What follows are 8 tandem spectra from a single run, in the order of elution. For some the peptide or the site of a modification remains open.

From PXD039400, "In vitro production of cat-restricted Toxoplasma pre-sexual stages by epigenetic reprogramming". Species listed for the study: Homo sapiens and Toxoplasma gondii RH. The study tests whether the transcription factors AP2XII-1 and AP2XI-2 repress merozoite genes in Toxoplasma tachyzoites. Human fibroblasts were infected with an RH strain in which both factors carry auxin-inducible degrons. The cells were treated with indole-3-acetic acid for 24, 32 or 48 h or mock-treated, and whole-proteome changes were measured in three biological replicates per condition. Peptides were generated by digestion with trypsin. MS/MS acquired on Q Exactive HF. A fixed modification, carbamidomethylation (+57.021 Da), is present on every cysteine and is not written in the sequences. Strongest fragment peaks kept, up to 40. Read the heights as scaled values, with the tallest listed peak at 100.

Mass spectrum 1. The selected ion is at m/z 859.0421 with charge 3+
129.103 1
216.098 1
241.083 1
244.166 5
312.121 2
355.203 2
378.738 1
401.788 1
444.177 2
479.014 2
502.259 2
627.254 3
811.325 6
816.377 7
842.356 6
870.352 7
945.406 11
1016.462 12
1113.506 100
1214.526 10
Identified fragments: y2 = 244.166; y4 = 502.259; y7 = 816.377; y8 = 945.406; y9 = 1016.462; y10 = 1113.506; b8 = 842.356; y1-H2O = 129.103; y3-H2O = 355.203; y23-H2O²⁺ = 1214.526; b3-NH3 = 312.121; internal SQ = 216.098
Top hit: QAEEQANASQSSETPAEENAEEPK at M+1 (confidence 80%)

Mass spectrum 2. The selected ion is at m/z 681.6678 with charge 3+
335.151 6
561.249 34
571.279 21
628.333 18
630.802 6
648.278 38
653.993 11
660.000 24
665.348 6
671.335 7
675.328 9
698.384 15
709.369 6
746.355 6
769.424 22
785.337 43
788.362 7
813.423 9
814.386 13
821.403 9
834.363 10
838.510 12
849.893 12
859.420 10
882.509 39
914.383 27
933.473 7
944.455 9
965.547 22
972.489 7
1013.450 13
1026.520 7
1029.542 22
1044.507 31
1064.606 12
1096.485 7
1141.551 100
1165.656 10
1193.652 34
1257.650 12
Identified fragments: y2 = 335.151; y4 = 561.249; y5 = 648.278; y6 = 785.337; y7 = 914.383; y8 = 1013.450; b6 = 698.384; b7 = 769.424; b8 = 882.509; b9 = 1029.542; b11 = 1257.650; y9-CH4SO = 1096.485; b9-CH4SO = 965.547; b10-CH4SO = 1064.606; b11-CH4SO = 1193.652; prec-CH4SO³⁺ = 660.000; prec-H2O³⁺ = 675.328
Top hit: LVDRVDALM[Oxidation]VEHSPECR at M+1 (confidence 99%)
Intensity explained: 53%
Bonds covered: 9 of 16
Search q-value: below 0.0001
Order taken from the database: L1-D6, P14-E15, C16-R17

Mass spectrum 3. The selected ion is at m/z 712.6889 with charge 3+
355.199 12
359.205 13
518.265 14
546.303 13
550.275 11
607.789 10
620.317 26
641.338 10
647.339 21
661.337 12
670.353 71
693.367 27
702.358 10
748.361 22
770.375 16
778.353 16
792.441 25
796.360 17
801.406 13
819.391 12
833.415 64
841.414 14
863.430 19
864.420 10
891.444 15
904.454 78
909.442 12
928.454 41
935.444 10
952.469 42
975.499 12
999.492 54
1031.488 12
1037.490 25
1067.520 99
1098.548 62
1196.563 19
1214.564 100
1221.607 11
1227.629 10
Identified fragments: y5 = 641.338; y6 = 770.375; y7 = 841.414; y8 = 928.454; y9 = 999.492; y10 = 1098.548; y12²⁺ = 670.353; b8 = 796.360; b9 = 909.442; b10 = 1037.490; y12-H2O²⁺ = 661.337; b8-H2O = 778.353; b9-H2O = 891.444
Top hit: AHADVSQSLQVASAELSEHR at M+1 (confidence 90%)
Intensity explained: 34%
Bonds covered: 8 of 19
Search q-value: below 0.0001
Order taken from the database: A1-S8, L16-R20

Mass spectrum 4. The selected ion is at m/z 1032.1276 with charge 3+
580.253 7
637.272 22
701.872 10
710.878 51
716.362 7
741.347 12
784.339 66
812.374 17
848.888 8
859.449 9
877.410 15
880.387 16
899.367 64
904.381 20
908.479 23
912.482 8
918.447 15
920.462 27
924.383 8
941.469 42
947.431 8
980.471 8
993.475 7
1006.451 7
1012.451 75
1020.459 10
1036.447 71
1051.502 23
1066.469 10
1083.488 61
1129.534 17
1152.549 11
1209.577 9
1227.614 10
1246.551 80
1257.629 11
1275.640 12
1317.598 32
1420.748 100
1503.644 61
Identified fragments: y5 = 580.253; y6 = 637.272; y7 = 784.339; y8 = 899.367; y9 = 1012.451; y10 = 1083.488; y11 = 1246.551; y12 = 1317.598; y14 = 1503.644; b9 = 1036.447; y10-NH3 = 1066.469; y20-H2O²⁺ = 1020.459
Top hit: M[Oxidation]LDSCVSNLPTGAEVGEAYAIDFGGSTCR at M+1 (confidence 90%)
Intensity explained: 52%
Bonds covered: 10 of 28
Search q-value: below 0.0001
Order taken from the database: M1-L9, P10-V15, G16-E17, G25-R29

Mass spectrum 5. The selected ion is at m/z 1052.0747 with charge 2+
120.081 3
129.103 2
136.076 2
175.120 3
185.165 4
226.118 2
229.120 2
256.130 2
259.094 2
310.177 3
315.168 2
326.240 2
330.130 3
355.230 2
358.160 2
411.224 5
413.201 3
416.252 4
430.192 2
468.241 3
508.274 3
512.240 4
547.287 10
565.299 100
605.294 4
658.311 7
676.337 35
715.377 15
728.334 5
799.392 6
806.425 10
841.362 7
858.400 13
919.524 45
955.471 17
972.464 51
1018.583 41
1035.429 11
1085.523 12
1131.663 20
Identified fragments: y2 = 310.177; y3 = 411.224; y4 = 468.241; y5 = 565.299; y7 = 806.425; y8 = 919.524; y9 = 1018.583; y10 = 1131.663; b8 = 858.400; y1-H2O = 129.103; y5-H2O = 547.287; y6-NH3 = 676.337; b8-NH3 = 841.362; a2 = 185.165; internal QP = 226.118; internal VE = 229.120; internal PGT = 256.130; internal EE = 259.094; internal SNL = 315.168; internal EEA = 330.130; internal VEE = 358.160; internal DSNL = 430.192; imm Y = 136.076
Top hit: LVEEADSNLLVLLQPGTYK at M+1 (confidence 50%) or LVEEADSN[Deamidated]LLVLLQPGTYK (confidence 45%)

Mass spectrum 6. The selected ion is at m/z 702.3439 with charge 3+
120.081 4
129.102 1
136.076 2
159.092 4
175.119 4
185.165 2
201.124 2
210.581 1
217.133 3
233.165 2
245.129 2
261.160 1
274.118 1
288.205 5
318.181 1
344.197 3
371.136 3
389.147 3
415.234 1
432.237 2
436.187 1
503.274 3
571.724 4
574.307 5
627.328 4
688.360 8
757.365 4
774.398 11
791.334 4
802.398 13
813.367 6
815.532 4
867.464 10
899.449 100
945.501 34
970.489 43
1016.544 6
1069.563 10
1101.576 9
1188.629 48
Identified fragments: y1 = 175.119; y3 = 432.237; y4 = 503.274; y5 = 574.307; y6 = 688.360; y7 = 802.398; y8 = 899.449; y9 = 970.489; y10 = 1069.563; b3 = 389.147; b7 = 791.334; b3-H2O = 371.136; internal SL = 201.124; internal PF-CO = 217.133; internal PF = 245.129; internal SW = 274.118; internal FVA = 318.181; internal PFV = 344.197; internal APFV = 415.234; imm F = 120.081; imm W = 159.092
Top hit: DSWMSLAPFVAPNNAAAWR at M+1 (confidence 99%)
Intensity explained: 59%
Bonds covered: 11 of 18
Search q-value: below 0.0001
Order taken from the database: D1-W3, M4-A7, P8-F9, A17-W18

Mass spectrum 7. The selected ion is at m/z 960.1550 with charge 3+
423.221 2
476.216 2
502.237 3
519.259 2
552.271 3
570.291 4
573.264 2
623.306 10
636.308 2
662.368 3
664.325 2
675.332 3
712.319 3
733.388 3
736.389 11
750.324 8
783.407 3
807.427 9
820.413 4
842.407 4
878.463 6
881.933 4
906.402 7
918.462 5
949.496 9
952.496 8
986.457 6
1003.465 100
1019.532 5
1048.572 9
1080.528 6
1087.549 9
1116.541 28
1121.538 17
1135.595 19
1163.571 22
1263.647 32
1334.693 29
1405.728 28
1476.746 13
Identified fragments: y6 = 750.324; y8 = 906.402; y9 = 1003.465; y9²⁺ = 502.237; y10 = 1116.541; b11 = 1087.549; b8-H2O = 842.407; b13-NH3²⁺ = 636.308
Top hit: GKLEGM[Oxidation]IDGAVNSFLNVLPGVSACQER at M+1 (confidence 40%) or GKLEGM[Oxidation]IDGAVN[Deamidated]SFLNVLPGVSACQER (confidence 10%) or GKLEGM[Oxidation]IDGAVNSFLN[Deamidated]VLPGVSACQER (confidence 10%)

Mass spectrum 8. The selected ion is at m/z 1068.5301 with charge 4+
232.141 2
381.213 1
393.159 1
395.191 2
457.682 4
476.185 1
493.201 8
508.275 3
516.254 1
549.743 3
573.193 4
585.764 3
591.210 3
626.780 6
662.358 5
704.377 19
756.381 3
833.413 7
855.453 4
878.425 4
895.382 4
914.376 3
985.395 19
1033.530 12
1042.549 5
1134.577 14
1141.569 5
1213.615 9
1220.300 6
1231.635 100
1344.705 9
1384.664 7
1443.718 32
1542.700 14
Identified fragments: y2 = 232.141; y6 = 704.377; y7 = 833.413; y9 = 1033.530; y10 = 1134.577; y11 = 1231.635; y12 = 1344.705; y26²⁺ = 1443.718; b4 = 476.185; b5 = 591.210; b9 = 985.395; y11-H2O = 1213.615; b5-H2O = 573.193; internal PPEA = 395.191; internal PPEAL = 508.275
Top hit: QM[Oxidation]AEDPPEALATLPTLSLEDVDKEGEEIPTSIEPFLDGR at M+2 (confidence 90%)
Intensity explained: 73%
Bonds covered: 11 of 38
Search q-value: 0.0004
Order taken from the database: Q1-E4, P6-A9, L10-L13, P14-E27, S31-I32, P34-D37, G38-R39